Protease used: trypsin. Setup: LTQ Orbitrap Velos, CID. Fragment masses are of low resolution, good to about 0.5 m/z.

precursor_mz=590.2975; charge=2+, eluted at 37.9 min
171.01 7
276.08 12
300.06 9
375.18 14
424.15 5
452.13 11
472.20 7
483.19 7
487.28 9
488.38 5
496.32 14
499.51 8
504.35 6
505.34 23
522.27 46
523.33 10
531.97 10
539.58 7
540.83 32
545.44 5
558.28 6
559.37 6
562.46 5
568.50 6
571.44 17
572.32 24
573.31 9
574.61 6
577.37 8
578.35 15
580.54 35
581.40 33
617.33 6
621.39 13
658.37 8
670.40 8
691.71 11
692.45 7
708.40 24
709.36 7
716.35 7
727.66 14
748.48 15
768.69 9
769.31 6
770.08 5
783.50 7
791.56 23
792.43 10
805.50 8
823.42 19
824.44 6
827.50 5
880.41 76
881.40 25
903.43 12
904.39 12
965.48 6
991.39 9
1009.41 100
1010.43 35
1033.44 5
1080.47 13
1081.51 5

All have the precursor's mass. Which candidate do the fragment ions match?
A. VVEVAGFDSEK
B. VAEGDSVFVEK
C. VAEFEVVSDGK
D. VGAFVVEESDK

B, sequence VAEGDSVFVEK. Per candidate, the matched b and y ions number 5 for A, 19 for B, 8 for C and 6 for D.

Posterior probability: 99%
What each peak is: 276.08 is y2, 375.18 is y3, 522.27 is y4, 621.39 is y5, 708.40 is y6, 823.42 is y7, 880.41 is y8, 1009.41 is y9, 505.34 is y9++, 1080.47 is y10, 540.83 is y10++, 171.01 is b2, 300.06 is b3, 472.20 is b5, 658.37 is b7, 1033.44 is b10, 991.39 is y9-H2O, 496.32 is y9-H2O++, 523.33 is y4 isotope, 709.36 is y6 isotope, 824.44 is y7 isotope, 881.40 is y8 isotope, 1010.43 is y9 isotope, 1081.51 is y10 isotope